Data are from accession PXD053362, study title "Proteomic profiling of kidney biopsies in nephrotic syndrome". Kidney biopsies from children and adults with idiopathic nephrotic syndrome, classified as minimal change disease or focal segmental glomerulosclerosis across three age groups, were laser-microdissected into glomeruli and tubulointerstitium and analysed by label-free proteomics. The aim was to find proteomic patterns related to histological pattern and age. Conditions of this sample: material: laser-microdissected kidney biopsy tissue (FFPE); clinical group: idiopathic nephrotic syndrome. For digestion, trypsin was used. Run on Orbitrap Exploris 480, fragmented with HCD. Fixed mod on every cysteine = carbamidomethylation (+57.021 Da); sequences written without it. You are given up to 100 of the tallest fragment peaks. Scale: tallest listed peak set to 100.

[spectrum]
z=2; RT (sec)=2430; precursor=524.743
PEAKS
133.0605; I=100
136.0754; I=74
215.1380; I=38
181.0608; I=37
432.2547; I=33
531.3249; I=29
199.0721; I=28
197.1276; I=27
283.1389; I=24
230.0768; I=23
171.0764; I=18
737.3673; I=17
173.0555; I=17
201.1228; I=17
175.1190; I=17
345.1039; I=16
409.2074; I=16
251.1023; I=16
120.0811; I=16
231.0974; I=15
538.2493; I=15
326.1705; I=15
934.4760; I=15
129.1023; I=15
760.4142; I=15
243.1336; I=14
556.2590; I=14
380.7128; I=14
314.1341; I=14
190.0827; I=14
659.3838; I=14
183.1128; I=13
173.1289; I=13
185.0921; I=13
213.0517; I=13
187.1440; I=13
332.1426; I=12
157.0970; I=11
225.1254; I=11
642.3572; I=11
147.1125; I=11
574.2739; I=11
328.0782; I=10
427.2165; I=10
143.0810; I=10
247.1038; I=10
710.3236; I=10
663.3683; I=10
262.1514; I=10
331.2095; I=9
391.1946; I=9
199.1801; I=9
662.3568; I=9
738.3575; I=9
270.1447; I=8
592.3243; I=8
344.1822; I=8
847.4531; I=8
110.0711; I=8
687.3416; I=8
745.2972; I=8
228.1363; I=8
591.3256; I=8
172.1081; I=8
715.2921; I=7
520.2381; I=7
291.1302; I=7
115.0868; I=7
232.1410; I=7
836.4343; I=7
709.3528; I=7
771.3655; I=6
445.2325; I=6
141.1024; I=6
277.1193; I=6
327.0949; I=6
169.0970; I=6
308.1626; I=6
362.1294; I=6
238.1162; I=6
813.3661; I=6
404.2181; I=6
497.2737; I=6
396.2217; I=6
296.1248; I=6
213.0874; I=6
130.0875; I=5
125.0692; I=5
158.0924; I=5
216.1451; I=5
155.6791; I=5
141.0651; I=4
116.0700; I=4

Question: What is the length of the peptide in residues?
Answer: Its length is 9 residues.

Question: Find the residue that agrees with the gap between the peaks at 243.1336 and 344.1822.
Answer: Gap 101.0486: threonine (T), residue mass 101.0477.

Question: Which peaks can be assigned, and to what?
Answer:
133.0605 → y1+
247.1038 → y2+
362.1294 → y3+
243.1336 → b2+
344.1822 → b3+
445.2325 → b4+
574.2739 → b5+
230.0768 → y2-NH3+
345.1039 → y3-NH3+
225.1254 → b2-H2O+
326.1705 → b3-H2O+
427.2165 → b4-H2O+
556.2590 → b5-H2O+
215.1380 → a2+
314.1341 → int. TTE-H2O
332.1426 → int. TTE

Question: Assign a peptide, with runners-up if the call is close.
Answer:
#1 ELTTEIDNN	0.99

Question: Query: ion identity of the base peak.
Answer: Assignment for m/z 133.0605: y1+, i.e. the last residue (N), charge 1+.

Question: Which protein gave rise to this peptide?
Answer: Keratin, type I cytoskeletal 10 (KRT10, P13645), residues 346 to 354.

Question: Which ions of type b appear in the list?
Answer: b2, b3, b4 and b5.

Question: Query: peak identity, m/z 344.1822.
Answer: Assignment for m/z 344.1822: b3+, i.e. the first 3 residues (ELT), charge 1+.